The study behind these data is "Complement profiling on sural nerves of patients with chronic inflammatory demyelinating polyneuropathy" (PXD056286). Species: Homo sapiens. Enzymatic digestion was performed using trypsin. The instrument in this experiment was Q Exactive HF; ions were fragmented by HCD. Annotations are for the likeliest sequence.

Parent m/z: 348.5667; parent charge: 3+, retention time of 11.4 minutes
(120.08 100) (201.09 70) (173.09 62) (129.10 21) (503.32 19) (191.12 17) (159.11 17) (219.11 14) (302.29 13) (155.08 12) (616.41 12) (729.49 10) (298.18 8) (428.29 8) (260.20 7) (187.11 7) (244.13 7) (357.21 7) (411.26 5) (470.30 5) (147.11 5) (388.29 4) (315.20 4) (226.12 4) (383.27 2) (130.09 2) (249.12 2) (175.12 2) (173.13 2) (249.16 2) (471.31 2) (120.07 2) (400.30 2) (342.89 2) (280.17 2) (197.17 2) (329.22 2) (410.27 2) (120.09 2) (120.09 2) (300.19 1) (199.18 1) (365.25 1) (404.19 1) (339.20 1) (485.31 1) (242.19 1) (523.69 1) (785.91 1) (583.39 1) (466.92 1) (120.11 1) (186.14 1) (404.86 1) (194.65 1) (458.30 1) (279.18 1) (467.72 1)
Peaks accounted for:
ion	m/z
y1-H2O	129.10
y4	503.32
y5	616.41
y6	729.49
b3-NH3	298.18
b4	428.29
y2	260.20
b4-NH3	411.26
y1	147.11
y3	388.29
b3	315.20
y1-NH3	130.09
prec-NH3+++	342.89
b4-H2O	410.27
y5-NH3++	300.19
y6++	365.25
y4-H2O	485.31
y3-NH3++	186.14
y3++	194.65
y8++	458.30
Leading candidate: KSVLLDKIK (99%)
PTMs: none | Precursor error: +3.1 ppm | Precursor neutral mass: 1042.678 Da